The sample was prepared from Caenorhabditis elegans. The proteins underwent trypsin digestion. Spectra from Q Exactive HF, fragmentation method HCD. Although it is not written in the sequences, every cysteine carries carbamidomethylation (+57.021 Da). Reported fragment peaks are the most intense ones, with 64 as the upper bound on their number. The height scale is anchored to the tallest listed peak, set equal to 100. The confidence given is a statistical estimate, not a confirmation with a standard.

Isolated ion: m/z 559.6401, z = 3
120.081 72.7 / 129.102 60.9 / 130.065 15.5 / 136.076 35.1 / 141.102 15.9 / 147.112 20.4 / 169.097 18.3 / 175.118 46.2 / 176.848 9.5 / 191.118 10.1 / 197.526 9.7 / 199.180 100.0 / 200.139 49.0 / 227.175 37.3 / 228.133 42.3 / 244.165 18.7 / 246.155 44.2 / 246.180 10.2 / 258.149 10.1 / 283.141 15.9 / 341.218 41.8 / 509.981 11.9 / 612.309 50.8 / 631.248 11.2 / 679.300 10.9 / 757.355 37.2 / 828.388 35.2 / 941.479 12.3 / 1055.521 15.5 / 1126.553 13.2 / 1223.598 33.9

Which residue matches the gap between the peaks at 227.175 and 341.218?
Delta = 114.043; match: asparagine (N) (residue mass 114.043).

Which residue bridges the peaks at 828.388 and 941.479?
Peak-to-peak difference 113.091; matches leucine or isoleucine (L/I), residue mass 113.084.

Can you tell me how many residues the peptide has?
It contains 15 residues.

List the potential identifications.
{"IINLPANLANETTHR": "99%"}

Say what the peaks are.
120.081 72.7 [?] / 129.102 60.9 [?] / 130.065 15.5 [?] / 136.076 35.1 [?] / 141.102 15.9 [int(PA-CO)] / 147.112 20.4 [?] / 169.097 18.3 [int(PA)] / 175.118 46.2 [y1] / 176.848 9.5 [?] / 191.118 10.1 [?] / 197.526 9.7 [?] / 199.180 100.0 [a2] / 200.139 49.0 [int(IN-CO)] / 227.175 37.3 [b2] / 228.133 42.3 [int(IN)] / 244.165 18.7 [?] / 246.155 44.2 [?] / 246.180 10.2 [?] / 258.149 10.1 [?] / 283.141 15.9 [int(PAN)] / 341.218 41.8 [b3] / 509.981 11.9 [?] / 612.309 50.8 [y11^2] / 631.248 11.2 [?] / 679.300 10.9 [?] / 757.355 37.2 [y6] / 828.388 35.2 [y7] / 941.479 12.3 [y8] / 1055.521 15.5 [y9] / 1126.553 13.2 [y10] / 1223.598 33.9 [y11]

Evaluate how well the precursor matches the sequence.
Since the calculated m/z is 559.6408, the error works out to -1.2 ppm.

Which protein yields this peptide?
ABC transporter, class E (abce-1, Q9U2K8), residues 83 to 97.

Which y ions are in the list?
y1, y6, y7, y8, y9, y10 and y11.